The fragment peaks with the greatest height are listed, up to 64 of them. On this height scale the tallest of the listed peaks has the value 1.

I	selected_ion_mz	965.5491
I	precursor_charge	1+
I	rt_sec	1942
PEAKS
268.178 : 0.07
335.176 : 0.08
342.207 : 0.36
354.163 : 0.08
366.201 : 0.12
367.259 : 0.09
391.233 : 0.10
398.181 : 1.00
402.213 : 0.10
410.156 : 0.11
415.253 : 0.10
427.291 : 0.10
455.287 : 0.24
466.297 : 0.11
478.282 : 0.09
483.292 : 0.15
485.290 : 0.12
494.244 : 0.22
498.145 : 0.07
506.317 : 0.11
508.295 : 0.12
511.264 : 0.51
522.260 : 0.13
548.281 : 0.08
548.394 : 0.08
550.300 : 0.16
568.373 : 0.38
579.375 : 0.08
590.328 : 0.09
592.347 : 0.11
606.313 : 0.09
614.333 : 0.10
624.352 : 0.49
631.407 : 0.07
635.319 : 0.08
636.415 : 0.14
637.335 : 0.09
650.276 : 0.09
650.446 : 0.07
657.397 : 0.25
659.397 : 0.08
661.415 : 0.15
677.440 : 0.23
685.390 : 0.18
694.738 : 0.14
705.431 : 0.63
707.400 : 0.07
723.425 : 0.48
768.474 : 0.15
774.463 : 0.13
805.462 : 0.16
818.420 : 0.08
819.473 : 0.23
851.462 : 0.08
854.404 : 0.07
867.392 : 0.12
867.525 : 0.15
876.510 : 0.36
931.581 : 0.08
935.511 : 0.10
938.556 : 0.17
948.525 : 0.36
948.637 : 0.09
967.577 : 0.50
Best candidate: LEVILHNGA (prob. 0.99)
PTMs: none | Chemical formula: C43H72N12O13 | Monoisotopic mass: 964.5342 Da | Matched intensity: 50% | Backbone bonds with an ion: 7 of 8 | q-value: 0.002 | From protein: von Willebrand factor (VWF, P04275) | Precursor neutral mass: 964.542 Da | Stretches of unproven order: L1-E2
Annotation: 398.181 (y4), 511.264 (y5 +L), 624.352 (y6 +I), 723.425 (y7 +V), 342.207 (b3 +LEV), 455.287 (b4 +I), 568.373 (b5 +L), 705.431 (b6 +H), 819.473 (b7 +N), 876.510 (b8 +G), 494.244 (y5-NH3), 427.291 (a4), 677.440 (a6), 948.525 (parent-NH3), 478.282 (int(ILHN))

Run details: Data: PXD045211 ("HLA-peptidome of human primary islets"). This sample is of Homo sapiens origin. The sample: material: pancreatic islets; clinical group: non-diabetic donor; treatment: none (untreated); extract: HLA class I-bound peptides (W6/32 immunoprecipitation). The peptides under study were measured in the absence of a protease digestion step. Acquired on timsTOF SCP.